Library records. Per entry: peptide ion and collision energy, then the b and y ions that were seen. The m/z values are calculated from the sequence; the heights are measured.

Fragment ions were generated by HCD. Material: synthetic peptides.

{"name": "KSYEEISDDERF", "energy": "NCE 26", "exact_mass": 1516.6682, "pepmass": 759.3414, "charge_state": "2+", "mz": [166.0863,216.1343,322.1874,451.2299,508.2402,566.2569,637.2828,681.2839,768.3159,837.3989,881.4000,952.4258,1010.4425,1067.4528,1139.4851,1196.4954,1302.5485,1389.5804], "intensity": [46,158,123,999,89,240,163,102,574,56,394,155,305,543,213,64,241,333], "ion": ["y1","b2","y2","y3","b4","y4","b5","y5","y6","b7","y7","b8","y8","b9","y9","b10","y10","y11"]}

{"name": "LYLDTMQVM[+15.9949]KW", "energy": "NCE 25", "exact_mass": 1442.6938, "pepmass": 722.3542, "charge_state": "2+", "mz": [205.0972,277.1547,333.1921,390.2387,470.2250,480.2275,505.2657,579.2960,584.2805,606.3134,620.3093,665.8121,707.3545,737.3538,838.3950,865.4124,939.4427,964.4808,1054.4696,1111.5162,1167.5537,1239.6112,1330.6171], "intensity": [123,958,289,151,13,262,138,238,193,61,39,134,200,74,196,93,291,117,693,123,999,77,94], "ion": ["y1","b2","y2","b3","y7++","y3","b4","y4","y9++","b5","b10++","y10++","y5","b6","y6","b7","y7","b8","y8","b9","y9","b10","y10"]}

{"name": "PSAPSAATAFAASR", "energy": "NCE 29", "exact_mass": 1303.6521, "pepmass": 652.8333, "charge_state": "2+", "mz": [175.1190,185.0921,256.1292,262.1510,333.1881,353.1819,404.2252,440.2140,476.7460,511.2511,525.2723,551.2936,560.7909,582.2882,604.3069,622.3307,683.3359,723.3784,754.3730,794.4155,865.4526,952.4847,972.4785,1049.5375,1120.5746,1207.6066], "intensity": [22,226,456,23,31,38,50,27,4,45,714,103,306,38,7,128,16,249,15,265,145,201,5,999,130,148], "ion": ["y1","b2","b3","y2","y3","b4","y4","b5","y10++","b6","y11++","y5","y12++","b7","y13++","y6","b8","y7","b9","y8","y9","y10","b11","y11","y12","y13"]}

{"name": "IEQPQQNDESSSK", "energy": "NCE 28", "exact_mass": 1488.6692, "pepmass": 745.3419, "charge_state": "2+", "mz": [147.1128,234.1448,243.1339,321.1768,371.1925,408.2089,511.7229,537.2515,560.2493,596.3038,624.2786,652.2784,688.7999,724.3624,766.3214,838.4053,894.3799,1022.4385,1119.4912,1247.5498,1376.5924], "intensity": [22,36,251,34,379,74,27,50,566,20,214,48,29,15,104,11,96,37,999,58,14], "ion": ["y1","y2","b2","y3","b3","y4","y9++","y5","y10++","b5","y11++","y6","y12++","b6","y7","b7","y8","y9","y10","y11","y12"]}

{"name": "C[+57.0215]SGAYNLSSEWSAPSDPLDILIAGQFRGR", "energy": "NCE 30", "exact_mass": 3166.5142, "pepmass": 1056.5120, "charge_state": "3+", "mz": [175.1190,305.0914,376.1285,396.2172,565.8433,728.4252,791.4271,877.9810,913.4996,957.0156,1050.0553,1114.5765,1130.6793,1158.0925,1201.6086,1258.1506,1315.1721,1455.8430], "intensity": [147,125,113,61,135,999,70,270,94,147,171,67,103,110,214,55,125,112], "ion": ["y1","b3","b4","y7++","y10++","y13++","y7","y16++","y17++","y18++","y19++","y20++","y10","y21++","y22++","y23++","y24++","y13"]}

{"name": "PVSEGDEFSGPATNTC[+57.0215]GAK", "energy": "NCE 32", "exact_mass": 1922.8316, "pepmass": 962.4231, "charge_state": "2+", "mz": [147.1128,197.1284,275.1714,284.1605,413.2031,435.2020,536.2497,585.2515,650.2927,751.3403,919.4302,976.4517,1063.4836,1210.5521,1339.5947,1727.7178], "intensity": [277,474,246,548,239,275,308,259,404,321,708,976,999,670,323,362], "ion": ["y1","b2","y3","b3","b4","y4","y5","b6","y6","y7","y9","y10","y11","y12","y13","y17"]}

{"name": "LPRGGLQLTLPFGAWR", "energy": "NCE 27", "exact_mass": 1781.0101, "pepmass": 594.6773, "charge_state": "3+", "mz": [175.1190,211.1441,245.1321,318.6663,361.1983,361.7190,367.1927,418.2610,423.7347,424.2667,432.2354,468.7849,481.2881,489.2568,525.3269,530.8005,573.8533,594.3722,636.3253,722.4308,733.3780,834.9703,835.5148,846.4621,936.5625,947.5098,1049.6466,1060.5939], "intensity": [10,6,14,2,8,74,347,50,45,2,6,134,7,71,32,1,4,33,70,119,999,3,48,86,105,64,111,17], "ion": ["y1","b2","y4++","y5++","y2","b7++","y6++","b8++","y7++","b4","y3","b9++","b5","y4","b10++","y9++","b11++","b6","y5","b7","y6","y15++","b8","y7","b9","y8","b10","y9"]}

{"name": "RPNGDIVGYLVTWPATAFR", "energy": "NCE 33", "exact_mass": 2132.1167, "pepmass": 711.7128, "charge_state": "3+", "mz": [175.1190,322.1874,331.6847,376.7061,393.2245,405.2169,424.7243,425.2256,486.7485,494.2722,540.2525,543.2905,565.3093,592.8248,643.3486,653.3365,662.3621,736.3882,752.4050,809.4265,848.4413,906.4756,949.4890,972.4897,1048.5575,1085.5739,1161.6415,1184.6422,1285.6899], "intensity": [78,18,101,9,22,53,22,9,117,62,75,68,76,11,41,76,999,7,72,379,304,11,460,473,154,252,29,61,56], "ion": ["y1","y2","y6++","b7++","y3","b8++","y7++","b4","b9++","y4","b5","b10++","y5","b11++","b12++","b6","y6","b13++","b7","b8","y7","b17++","y8","b9","y9","b10","y10","b11","b12"]}

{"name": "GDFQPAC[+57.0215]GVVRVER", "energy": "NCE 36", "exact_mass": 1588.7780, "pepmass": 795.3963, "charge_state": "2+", "mz": [173.0557,175.1190,304.1616,320.1241,403.2299,407.7483,448.1827,487.7636,523.2822,559.3311,571.8086,616.2725,635.8379,658.3995,709.3721,766.8856,814.4894,974.5200,1045.5571,1142.6099,1187.5626,1415.6736], "intensity": [11,383,40,182,69,32,29,31,8,11,575,12,72,51,999,8,52,34,30,225,8,40], "ion": ["b2","y1","y2","b3","y3","y7++","b4","y8++","y9++","y4","y10++","b6","y11++","y5","y12++","y13++","y7","y8","y9","y10","b11","b13"]}

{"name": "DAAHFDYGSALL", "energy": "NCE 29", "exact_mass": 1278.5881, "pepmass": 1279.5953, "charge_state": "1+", "mz": [395.1674,542.2358,657.2627,820.3260,877.3475,885.4352,964.3795,1022.4942,1035.4166,1093.5312,1148.5007,1164.5684], "intensity": [932,732,999,680,455,27,470,317,719,89,816,59], "ion": ["b4","b5","b6","b7","b8","y8","b9","y9","b10","y10","b11","y11"]}

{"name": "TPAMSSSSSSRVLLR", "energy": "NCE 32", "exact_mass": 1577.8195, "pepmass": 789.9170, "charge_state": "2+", "mz": [175.1190,199.1077,270.1448,401.1853,589.8280,646.3192,690.8668,739.3932,1178.6488,1291.6311,1404.7151], "intensity": [999,244,332,98,81,233,92,600,80,80,340], "ion": ["y1","b2","b3","b4","y11++","b13++","y13++","y14++","y11","b13","b14"]}

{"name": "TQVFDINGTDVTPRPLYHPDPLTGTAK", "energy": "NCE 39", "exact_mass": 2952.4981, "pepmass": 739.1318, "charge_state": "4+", "mz": [147.1128,218.1499,230.1135,319.1976,329.1819,344.2054,376.2191,450.2453,477.2667,518.7747,590.3508,687.4036,705.3748,802.4305,821.4152,831.9517,882.4756,899.4833,932.0098,951.4908,989.5233,1036.5422,1040.0471,1068.5579,1125.5793,1199.6055,1239.6348,1409.7423], "intensity": [102,69,999,43,136,19,94,16,140,11,21,456,13,39,9,29,21,127,22,11,18,17,10,27,23,10,12,13], "ion": ["y1","y2","b2","y3","b3","y7++","y4","y9++","y5","y10++","y6","y7","y13++","y8","b15++","y15++","y16++","y9","y17++","y26+++","y18++","y10","y19++","y20++","y21++","y11","y23++","y13"]}

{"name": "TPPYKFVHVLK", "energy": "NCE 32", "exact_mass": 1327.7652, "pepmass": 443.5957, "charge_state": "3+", "mz": [147.1128,199.1077,248.6657,260.1969,296.1605,298.2000,359.2653,371.7342,485.7609,496.3242,517.3133,565.8397,595.3926,614.3661,742.4610,870.5560,1033.6193,1130.6721], "intensity": [524,414,88,408,35,25,186,22,31,413,188,999,204,182,527,510,270,30], "ion": ["y1","b2","y4++","y2","b3","y5++","y3","y6++","b8++","y4","y8++","y9++","y5","y10++","y6","y7","y8","y9"]}